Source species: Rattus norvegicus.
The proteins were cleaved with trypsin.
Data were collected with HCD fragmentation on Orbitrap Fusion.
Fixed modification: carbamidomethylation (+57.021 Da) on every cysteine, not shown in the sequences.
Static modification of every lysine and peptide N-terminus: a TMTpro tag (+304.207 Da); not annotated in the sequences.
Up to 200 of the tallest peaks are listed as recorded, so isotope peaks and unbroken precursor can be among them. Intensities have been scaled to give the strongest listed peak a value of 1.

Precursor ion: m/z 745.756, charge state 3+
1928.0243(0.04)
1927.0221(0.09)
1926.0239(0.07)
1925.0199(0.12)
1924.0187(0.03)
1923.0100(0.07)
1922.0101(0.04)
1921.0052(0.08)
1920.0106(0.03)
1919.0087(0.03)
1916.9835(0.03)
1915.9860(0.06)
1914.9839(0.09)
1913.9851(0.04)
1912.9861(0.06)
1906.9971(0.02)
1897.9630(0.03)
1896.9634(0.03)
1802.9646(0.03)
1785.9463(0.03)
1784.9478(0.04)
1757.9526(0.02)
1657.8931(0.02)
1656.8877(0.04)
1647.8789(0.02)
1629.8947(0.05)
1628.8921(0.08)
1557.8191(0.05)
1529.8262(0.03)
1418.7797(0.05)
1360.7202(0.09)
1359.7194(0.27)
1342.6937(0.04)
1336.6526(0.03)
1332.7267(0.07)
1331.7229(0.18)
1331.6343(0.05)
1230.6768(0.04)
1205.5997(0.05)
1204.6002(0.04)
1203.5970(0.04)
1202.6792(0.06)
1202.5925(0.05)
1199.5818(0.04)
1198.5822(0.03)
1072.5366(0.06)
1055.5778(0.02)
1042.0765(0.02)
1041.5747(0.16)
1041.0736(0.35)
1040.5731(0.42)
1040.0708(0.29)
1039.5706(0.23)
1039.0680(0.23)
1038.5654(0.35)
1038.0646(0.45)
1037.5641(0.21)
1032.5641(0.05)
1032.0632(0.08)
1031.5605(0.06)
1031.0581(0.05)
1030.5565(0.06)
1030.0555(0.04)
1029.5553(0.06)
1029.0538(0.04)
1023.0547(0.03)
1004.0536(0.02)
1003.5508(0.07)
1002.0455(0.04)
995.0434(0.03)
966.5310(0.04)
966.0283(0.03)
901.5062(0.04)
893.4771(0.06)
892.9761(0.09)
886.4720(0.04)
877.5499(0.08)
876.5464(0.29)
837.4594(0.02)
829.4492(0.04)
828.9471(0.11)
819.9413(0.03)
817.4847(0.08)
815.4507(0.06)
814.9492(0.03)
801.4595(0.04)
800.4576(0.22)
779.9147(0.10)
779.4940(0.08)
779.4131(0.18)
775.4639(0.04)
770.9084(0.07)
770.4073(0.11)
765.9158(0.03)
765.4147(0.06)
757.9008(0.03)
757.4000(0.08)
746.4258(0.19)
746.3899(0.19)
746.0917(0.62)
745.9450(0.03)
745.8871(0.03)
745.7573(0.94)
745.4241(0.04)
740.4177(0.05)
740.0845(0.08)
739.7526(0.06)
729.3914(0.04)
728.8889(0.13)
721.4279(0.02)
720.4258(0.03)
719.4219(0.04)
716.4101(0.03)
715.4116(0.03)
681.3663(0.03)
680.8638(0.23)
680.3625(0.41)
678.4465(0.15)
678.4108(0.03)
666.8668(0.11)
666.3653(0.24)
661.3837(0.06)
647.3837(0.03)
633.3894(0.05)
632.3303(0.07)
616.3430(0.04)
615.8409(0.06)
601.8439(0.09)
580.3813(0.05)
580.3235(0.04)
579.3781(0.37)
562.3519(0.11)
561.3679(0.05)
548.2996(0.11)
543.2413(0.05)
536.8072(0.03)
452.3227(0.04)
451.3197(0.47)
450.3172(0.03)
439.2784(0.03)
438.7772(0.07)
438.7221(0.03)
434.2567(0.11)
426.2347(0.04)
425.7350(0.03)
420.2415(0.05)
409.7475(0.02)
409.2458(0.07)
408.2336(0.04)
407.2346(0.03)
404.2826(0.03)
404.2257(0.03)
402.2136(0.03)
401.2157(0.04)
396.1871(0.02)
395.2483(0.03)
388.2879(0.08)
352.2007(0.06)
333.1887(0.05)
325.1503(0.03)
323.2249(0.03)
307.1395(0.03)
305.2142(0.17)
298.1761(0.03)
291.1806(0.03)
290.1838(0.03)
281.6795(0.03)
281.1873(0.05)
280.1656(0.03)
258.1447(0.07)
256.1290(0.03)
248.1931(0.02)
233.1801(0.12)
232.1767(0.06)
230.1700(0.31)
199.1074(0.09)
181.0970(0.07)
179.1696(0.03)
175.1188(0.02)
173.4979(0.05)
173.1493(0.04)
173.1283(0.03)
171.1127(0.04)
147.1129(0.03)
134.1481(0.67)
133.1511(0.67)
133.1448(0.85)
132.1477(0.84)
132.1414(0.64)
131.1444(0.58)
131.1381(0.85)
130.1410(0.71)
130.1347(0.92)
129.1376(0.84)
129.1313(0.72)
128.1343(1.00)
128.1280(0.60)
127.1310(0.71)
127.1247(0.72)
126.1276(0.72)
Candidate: ENLRPASSAEPTVQK (prob. 99%)
Chemical formula: C84[13C]14H165N23[15N]4O31 | Theoretical neutral mass: 2234.2516 Da | Share of listed intensity explained: 72% | Cleavages seen: 12 of 14 | Protein: Junctophilin (Jph3, D3ZWH2) | Protein positions: 663-677 | Organism: Rattus norvegicus
Fragment assignments: 451.3197 -> y1 +K; 579.3781 -> y2 +Q; 678.4465 -> y3 +V; 779.4940 -> y4 +T; 876.5464 -> y5 +P; 438.7772 -> y5++; 1418.7797 -> y11; 901.5062 -> y14++ +NLR; 434.2567 -> b1 +E; 548.2996 -> b2 +N; 661.3837 -> b3 +L; 817.4847 -> b4 +R; 409.2458 -> b4++; 536.8072 -> b7++ +PAS; 580.3235 -> b8++ +S; 1230.6768 -> b9 +A; 615.8409 -> b9++; 1359.7194 -> b10 +E; 680.3625 -> b10++; 728.8889 -> b11++ +P; 1557.8191 -> b12 +T; 779.4131 -> b12++; 1656.8877 -> b13 +V; 828.9471 -> b13++; 1784.9478 -> b14 +Q; 892.9761 -> b14++; 561.3679 -> y2-H2O; 562.3519 -> y2-NH3; 281.6795 -> y2-NH3++; 800.4576 -> b4-NH3; 1055.5778 -> b7-NH3; 1342.6937 -> b10-NH3; 770.4073 -> b12-H2O++; 819.9413 -> b13-H2O++; 633.3894 -> a3; 1202.6792 -> a9; 1331.7229 -> a10; 1529.8262 -> a12; 1628.8921 -> a13; 739.7526 -> p-H2O+++; 745.7573 -> p+++; 171.1127 -> int(PT-CO); 181.0970 -> int(PT-H2O); 199.1074 -> int(PT); 256.1290 -> int(PAS); 280.1656 -> int(PTV-H2O); 298.1761 -> int(PTV); 426.2347 -> int(PTVQ); 543.2413 -> int(PASSAE); 305.2142 -> whole tag; 126.1276 -> tag reporter; 127.1247 -> tag reporter; 127.1310 -> tag reporter; 128.1280 -> tag reporter; 128.1343 -> tag reporter; 129.1313 -> tag reporter; 129.1376 -> tag reporter; 130.1347 -> tag reporter; 130.1410 -> tag reporter; 131.1381 -> tag reporter; 131.1444 -> tag reporter; 132.1414 -> tag reporter; 132.1477 -> tag reporter; 133.1448 -> tag reporter; 133.1511 -> tag reporter; 134.1481 -> tag reporter; 409.7475 -> b4++ 13C; 439.2784 -> y5++ 13C; 452.3227 -> y1 13C; 580.3813 -> y2 13C; 616.3430 -> b9++ 13C; 680.8638 -> b10++ 13C; 681.3663 -> b10++ 13C2; 729.3914 -> b11++ 13C; 740.0845 -> p-H2O+++ 13C; 740.4177 -> p-H2O+++ 13C2; 746.0917 -> p+++ 13C; 746.4258 -> p+++ 13C2; 770.9084 -> b12-H2O++ 13C; 779.9147 -> b12++ 13C; 801.4595 -> b4-NH3 13C; 829.4492 -> b13++ 13C; 877.5499 -> y5 13C; 893.4771 -> b14++ 13C; 1332.7267 -> a10 13C; 1360.7202 -> b10 13C; 1629.8947 -> a13 13C; 1657.8931 -> b13 13C; 1785.9463 -> b14 13C